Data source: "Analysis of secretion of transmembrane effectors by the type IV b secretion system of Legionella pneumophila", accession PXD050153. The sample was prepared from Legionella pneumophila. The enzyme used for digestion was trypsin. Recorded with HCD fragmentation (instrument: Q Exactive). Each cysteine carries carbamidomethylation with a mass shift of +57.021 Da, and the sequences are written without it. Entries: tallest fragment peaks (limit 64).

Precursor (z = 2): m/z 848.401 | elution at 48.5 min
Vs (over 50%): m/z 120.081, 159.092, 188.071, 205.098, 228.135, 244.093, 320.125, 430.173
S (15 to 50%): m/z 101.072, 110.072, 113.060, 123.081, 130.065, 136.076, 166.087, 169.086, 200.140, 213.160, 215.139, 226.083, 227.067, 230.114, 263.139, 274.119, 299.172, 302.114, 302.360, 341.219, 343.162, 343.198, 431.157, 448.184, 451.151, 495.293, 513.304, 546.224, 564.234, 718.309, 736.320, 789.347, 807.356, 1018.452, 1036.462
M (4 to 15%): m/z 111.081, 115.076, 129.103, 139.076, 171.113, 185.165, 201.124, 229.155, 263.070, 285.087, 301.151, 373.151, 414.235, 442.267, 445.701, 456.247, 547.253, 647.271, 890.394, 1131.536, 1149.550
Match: TSDM[Oxidation]LTAATQLVQDW (99%)
PTMs: oxidation on M4
Formula: C72H114N18O27S
Matched intensity: 64%
Peaks accounted for: 205.098 = y1, 320.125 = y2, 448.184 = y3, 547.253 = y4, 451.151 = b4, 564.234 = b5, 736.320 = b7, 807.356 = b8, 1036.462 = b10, 1149.550 = b11, 302.114 = y2-H2O, 430.173 = y3-H2O, 431.157 = y3-NH3, 546.224 = b5-H2O, 647.271 = b6-H2O, 718.309 = b7-H2O, 789.347 = b8-H2O, 890.394 = b9-H2O, 1018.452 = b10-H2O, 1131.536 = b11-H2O, 185.165 = internal LV-CO, 200.140 = internal VQ-CO, 213.160 = internal LV, 215.139 = internal LT, 228.135 = internal VQ, 230.114 = internal TQ, 244.093 = internal QD, 263.070 = internal DM[Oxidation], 301.151 = internal ATQ, 341.219 = internal QLV, 343.162 = internal VQD, 343.198 = internal TQL, 414.235 = internal ATQL, 442.267 = internal TQLV, 456.247 = internal LVQD, 101.072 = Q immonium, 159.092 = W immonium